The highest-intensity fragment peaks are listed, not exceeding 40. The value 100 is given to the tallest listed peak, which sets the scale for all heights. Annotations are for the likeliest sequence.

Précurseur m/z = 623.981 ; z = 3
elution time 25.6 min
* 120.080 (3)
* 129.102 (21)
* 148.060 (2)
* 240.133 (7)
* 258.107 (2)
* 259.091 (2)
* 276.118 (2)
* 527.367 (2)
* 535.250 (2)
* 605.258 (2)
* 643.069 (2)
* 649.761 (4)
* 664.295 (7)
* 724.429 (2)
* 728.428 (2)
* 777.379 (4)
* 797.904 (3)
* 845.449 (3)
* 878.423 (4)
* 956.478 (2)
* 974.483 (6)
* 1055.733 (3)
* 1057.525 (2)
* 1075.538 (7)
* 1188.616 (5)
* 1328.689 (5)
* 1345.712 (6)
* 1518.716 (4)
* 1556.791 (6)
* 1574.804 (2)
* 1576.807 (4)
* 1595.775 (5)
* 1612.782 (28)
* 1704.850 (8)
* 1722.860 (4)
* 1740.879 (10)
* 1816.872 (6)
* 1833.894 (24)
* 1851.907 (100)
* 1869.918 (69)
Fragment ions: {"y1 +E": 148.060, "y2 +Q": 276.118, "y4 +KM": 535.250, "y5 +E": 664.295, "y6 +I": 777.379, "y7 +T": 878.423, "y13": 1612.782, "y14 +K": 1740.879, "b13^2+": 797.904, "b14 +Q": 1722.860, "y2-H2O": 258.107, "y2-NH3": 259.091, "b2-H2O": 240.133, "b7-H2O": 845.449, "b8-H2O": 974.483, "b9-H2O": 1075.538, "b10-H2O": 1188.616, "b13-H2O": 1576.807, "b14-H2O": 1704.850, "precursor": 1869.918}
Plausible peptides:
- EKGKYKEETIEKMQE (almost certain, 99%)
Backbone bonds with an ion: 8 of 14
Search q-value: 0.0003
Order not shown by the fragments: G3-E8, K12-M13

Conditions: organism=Bos taurus. The peptides under study were measured in the absence of a protease digestion step.